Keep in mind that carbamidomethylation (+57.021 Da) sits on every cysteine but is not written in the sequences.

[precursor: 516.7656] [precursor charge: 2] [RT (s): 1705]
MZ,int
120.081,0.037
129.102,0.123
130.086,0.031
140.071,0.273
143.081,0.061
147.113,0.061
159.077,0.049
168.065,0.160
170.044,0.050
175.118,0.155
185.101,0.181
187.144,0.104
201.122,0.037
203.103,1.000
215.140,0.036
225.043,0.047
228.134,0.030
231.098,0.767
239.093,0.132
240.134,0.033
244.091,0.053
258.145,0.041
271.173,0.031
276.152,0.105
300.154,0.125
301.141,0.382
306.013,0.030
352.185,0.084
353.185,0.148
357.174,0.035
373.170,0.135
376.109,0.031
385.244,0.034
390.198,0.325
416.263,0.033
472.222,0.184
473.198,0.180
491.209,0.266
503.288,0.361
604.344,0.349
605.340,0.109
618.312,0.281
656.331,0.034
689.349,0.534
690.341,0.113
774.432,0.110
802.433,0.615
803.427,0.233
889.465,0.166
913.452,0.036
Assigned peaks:
ion	m/z
y1-H2O	129.102
y1-NH3	130.086
y1	147.113
a2	203.103
internal-IN	228.134
b2	231.098
y2-H2O	258.145
y2	276.152
internal-LAD	300.154
y5-NH3 2+	301.141
y3-NH3	373.170
y3	390.198
y4	503.288
y5	618.312
y6	689.349
y7	802.433
y8-H2O	913.452
Peptide: TELADINEK (0.99)
Modifications: none
Backbone bonds with an ion: 7 of 8

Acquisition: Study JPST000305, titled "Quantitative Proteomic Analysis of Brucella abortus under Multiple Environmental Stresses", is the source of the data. Species sampled: Brucella abortus. The protease here was trypsin. Instrument of acquisition: Q Exactive.